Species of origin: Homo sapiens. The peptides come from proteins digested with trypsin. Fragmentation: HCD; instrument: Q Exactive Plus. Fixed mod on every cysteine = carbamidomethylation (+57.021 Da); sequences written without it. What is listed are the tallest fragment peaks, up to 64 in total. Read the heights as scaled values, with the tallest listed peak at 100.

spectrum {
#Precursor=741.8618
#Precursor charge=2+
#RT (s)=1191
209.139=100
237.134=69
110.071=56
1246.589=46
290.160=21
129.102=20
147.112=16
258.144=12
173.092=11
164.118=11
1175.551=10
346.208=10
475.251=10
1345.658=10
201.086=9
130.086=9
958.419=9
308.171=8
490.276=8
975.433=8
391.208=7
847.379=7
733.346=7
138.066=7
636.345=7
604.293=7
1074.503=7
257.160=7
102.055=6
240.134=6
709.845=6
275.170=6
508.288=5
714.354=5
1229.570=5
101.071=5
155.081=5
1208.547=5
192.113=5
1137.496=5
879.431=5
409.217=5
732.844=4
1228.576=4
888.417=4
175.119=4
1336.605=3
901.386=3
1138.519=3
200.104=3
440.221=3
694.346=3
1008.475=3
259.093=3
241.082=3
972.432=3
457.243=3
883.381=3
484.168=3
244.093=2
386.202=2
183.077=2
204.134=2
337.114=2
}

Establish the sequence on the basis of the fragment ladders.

The precursor m/z of 741.8618 at charge 2+ translates to a neutral mass of 1481.709 Da.

y ladder, read from the C-terminal end, beginning with water plus a proton (19.018):
y1 147.112: +128.094 = K
y2 275.170: +128.058 = Q
y3 346.208: +71.038 = A
y4 475.251: +129.043 = E
y5 604.293: +129.042 = E
y7 847.379: +243.086 = a mass that would fit D + Q, or E + N, or G + W
y8 975.433: +128.054 = Q
y9 1074.503: +99.070 = V
y10 1175.551: +101.048 = T
y11 1246.589: +71.038 = A
y12 1345.658: +99.069 = V
Delta (MH+ - last y): 137.06 = H

b series, reading in from the N-terminus, initial value a proton (1.007):
b2 237.134: +236.127 = a mass that would fit H + V
b3 308.171: +71.037 = A
b4 409.217: +101.046 = T
b5 508.288: +99.071 = V
b6 636.345: +128.057 = Q
b8 879.431: +243.086 = a mass that would fit D + Q, or E + N, or G + W
b9 1008.475: +129.044 = E
b11 1208.547: +200.072 = a mass that would fit A + E
b12 1336.605: +128.058 = Q
Beyond the last b ion, up to the whole peptide (MH+, less water): 128.10 = K

What the steps support is HVATVQ[243.086]EEAQK; they leave the rest open.

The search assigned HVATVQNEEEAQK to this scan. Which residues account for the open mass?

243.086: NE, 243.086 by calculation
Calculated mass 1481.711 Da; observed 1481.709 Da.

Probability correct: 0.99
Fragment matches:
ion	m/z
y1	147.112
y2	275.170
y3	346.208
y4	475.251
y5	604.293
y7	847.379
y8	975.433
y9	1074.503
y10	1175.551
y11	1246.589
y12	1345.658
b2	237.134
b3	308.171
b4	409.217
b5	508.288
b6	636.345
b8	879.431
b8++	440.221
b9	1008.475
b11	1208.547
b12	1336.605
y1-H2O	129.102
y1-NH3	130.086
y2-H2O	257.160
y2-NH3	258.144
y4-H2O	457.243
y8-NH3	958.419
y11-H2O	1228.576
y11-NH3	1229.570
b3-H2O	290.160
b4-H2O	391.208
b5-H2O	490.276
a2	209.139
int(AT-H2O)	155.081
int(AT)	173.092
int(EA-H2O)	183.077
int(AQ)	200.104
int(EA)	201.086
int(EE-H2O)	241.082
int(NE)	244.093
int(EE)	259.093
Imm-Q	101.071
Imm-E	102.055
Imm-H	110.071